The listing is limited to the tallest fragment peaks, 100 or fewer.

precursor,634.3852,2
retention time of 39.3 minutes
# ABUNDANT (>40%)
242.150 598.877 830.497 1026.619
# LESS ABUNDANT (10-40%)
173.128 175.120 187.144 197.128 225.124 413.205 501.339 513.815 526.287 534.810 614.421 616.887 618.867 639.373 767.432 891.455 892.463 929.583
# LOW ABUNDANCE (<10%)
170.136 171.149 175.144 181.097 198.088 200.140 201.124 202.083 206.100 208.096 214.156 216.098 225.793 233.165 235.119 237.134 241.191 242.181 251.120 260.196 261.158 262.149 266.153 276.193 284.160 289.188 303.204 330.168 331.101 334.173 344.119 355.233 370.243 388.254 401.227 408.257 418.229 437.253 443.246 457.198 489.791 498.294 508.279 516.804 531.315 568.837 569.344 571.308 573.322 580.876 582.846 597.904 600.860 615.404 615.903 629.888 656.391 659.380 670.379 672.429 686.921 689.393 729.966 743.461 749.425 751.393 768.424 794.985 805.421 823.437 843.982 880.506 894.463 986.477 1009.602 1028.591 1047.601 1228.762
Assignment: LQPVSEILQLK
Confidence in the match: secure, 99%
Also possible: none
Formula: C58H102N14O17
Precursor error: +0.9 ppm
Share of listed intensity explained: 45%
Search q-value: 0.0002
Neutral mass: 1266.756 Da
Order not shown by the fragments: L1-Q2, L10-K11
Interpreted peaks:
y9 1026.62
y7 830.50
b2 242.15
b2-NH3 225.12
b7 767.43
y4 501.34
internal PVSE 413.21
y9²⁺ 513.82
internal PVSEI 526.29
y8 929.58
internal PVSEIL 639.37
y5 614.42
b8 880.51
y3 388.25
internal PVS 284.16
y6 743.46
internal SEI 330.17
y10-H2O²⁺ isotope 569.34
y2 260.20
internal ILQ 355.23
a2 214.16
b5-NH3 508.28
b7-H2O 749.43
internal SEIL 443.25
y10-H2O²⁺ 568.84
y3-H2O 370.24
y9-NH3 1009.60

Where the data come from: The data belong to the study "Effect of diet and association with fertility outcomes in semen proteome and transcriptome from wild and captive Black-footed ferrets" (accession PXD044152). Organism: Mustela nigripes. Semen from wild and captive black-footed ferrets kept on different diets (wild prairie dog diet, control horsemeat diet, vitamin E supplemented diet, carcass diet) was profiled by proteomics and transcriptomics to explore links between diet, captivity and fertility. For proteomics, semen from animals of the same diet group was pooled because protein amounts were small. The sample: material: semen (pooled by diet group); method: C18 nanoLC 60 min, Orbitrap Exploris 480, data-dependent acquisition. The sample was digested using trypsin.